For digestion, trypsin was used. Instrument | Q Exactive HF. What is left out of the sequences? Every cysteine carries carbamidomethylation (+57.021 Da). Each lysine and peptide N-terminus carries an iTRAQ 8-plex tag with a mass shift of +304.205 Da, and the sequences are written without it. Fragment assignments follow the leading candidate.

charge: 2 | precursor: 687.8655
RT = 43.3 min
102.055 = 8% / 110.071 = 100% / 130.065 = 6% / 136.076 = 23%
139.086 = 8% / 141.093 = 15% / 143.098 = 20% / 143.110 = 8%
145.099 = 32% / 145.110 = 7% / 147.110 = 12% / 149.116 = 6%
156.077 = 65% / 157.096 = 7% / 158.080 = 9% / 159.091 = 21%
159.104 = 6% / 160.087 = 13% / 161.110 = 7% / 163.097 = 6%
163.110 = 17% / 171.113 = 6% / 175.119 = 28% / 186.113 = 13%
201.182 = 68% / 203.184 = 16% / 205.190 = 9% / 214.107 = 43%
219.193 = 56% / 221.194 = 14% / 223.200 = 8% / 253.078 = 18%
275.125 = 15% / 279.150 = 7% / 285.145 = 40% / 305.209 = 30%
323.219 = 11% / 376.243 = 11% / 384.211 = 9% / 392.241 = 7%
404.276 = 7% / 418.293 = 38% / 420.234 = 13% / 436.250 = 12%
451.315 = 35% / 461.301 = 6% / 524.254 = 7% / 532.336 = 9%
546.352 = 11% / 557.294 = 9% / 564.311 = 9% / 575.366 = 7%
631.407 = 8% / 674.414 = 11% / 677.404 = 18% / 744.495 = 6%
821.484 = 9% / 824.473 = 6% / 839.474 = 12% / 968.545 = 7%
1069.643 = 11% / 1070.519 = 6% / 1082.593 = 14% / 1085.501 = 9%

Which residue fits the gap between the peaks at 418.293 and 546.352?
The spacing comes out at 128.059. That corresponds to glutamine (Q), residue mass 128.059.

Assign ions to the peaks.
156.077 (y1) | 418.293 (b1) | 546.352 (b2) | 674.414 (b3) | 821.484 (b4) | 968.545 (b5) | 1082.593 (b6) | 275.125 (y2-H2O) | 110.071 (Imm-H)

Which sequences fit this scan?
1. LQQFFNHH - firm

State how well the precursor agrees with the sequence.
The expected m/z is 687.8646, making the error +1.3 ppm.